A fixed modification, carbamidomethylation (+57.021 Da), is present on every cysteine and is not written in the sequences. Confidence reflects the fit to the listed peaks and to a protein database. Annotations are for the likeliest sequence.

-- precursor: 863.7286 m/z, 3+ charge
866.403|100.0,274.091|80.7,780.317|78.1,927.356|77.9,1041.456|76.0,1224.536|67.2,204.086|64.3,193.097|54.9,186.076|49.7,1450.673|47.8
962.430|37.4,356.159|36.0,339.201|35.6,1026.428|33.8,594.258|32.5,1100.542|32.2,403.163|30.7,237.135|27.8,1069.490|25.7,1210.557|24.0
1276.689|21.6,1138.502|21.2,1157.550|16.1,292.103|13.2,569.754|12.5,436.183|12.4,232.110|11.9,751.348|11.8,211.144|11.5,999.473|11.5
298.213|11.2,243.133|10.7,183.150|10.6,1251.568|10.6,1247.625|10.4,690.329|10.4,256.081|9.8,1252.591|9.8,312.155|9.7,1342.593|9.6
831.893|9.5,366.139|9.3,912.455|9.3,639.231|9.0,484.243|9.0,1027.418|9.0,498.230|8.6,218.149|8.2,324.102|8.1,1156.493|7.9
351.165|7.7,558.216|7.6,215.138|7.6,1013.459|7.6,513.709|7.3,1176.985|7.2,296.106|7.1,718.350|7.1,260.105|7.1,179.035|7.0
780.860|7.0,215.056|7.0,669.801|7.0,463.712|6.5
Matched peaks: 436.183 = y3 +CEK | 594.258 = y5 +GT | 780.317 = y7 +GE | 927.356 = y8 +M(ox) | 1026.428 = y9 +V | 513.709 = y9^2+ | 1210.557 = y11 +AL | 669.801 = y12^2+ +Q | 324.102 = b2 +CY | 558.216 = b4 +PH | 1041.456 = b9 | 1138.502 = b10 +P | 569.754 = b10^2+ | 1251.568 = b11 +L | 690.329 = b12^2+ +Q | 1450.673 = b13 +A | 962.430 = y9-CH4SO | 296.106 = a2 | 1013.459 = a9 | 339.201 = int(PLQ) | 484.243 = int(PGSEL)
Rank 1: CYPHPGSELPLQALVM(ox)GEGTCEK - confident, 99%
Modifications: oxidation on M16
Calculated mass: 2588.1709 Da
Mass error: -2.7 ppm
Protein match: Insulin-like growth factor-binding protein 2 (IGFBP2, P18065)
Protein positions: 111-133
Protein's organism: Homo sapiens

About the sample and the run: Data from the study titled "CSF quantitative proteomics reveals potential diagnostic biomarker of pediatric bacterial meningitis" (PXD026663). The sample analysed here came from Homo sapiens. Conditions of this sample: material: cerebrospinal fluid. Enzyme: trypsin. Note that the instrument was Q Exactive. The peak lists were processed by MaxQuant, which moves fragments of known charge to their 1+ m/z.